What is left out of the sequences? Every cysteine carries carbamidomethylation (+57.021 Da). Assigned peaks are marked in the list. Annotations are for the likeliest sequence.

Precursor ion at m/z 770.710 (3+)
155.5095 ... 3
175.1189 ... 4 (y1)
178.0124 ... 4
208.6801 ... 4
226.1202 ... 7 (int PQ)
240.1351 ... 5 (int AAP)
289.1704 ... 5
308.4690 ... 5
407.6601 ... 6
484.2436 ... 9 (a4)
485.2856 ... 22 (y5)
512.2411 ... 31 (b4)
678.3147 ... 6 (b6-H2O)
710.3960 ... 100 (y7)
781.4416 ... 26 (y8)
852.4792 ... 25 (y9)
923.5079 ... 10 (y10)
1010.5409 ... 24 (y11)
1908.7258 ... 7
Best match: RMSHPSGPYSQ(+0.98)ASAAAPQPAAAR - 80%; alternatively RMSHPSGPYSQASAAAPQPAAAR via the M+1 peak - 10%
The extra dalton could be deamidation or an isotope peak.
Protein match: Rabphilin-3A (RPH3A, Q9Y2J0) | Residues: 348-370 | Taxon: Homo sapiens | Measured neutral mass: 2309.108 Da

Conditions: The sample derives from Homo sapiens. Note that fragmentation was by HCD.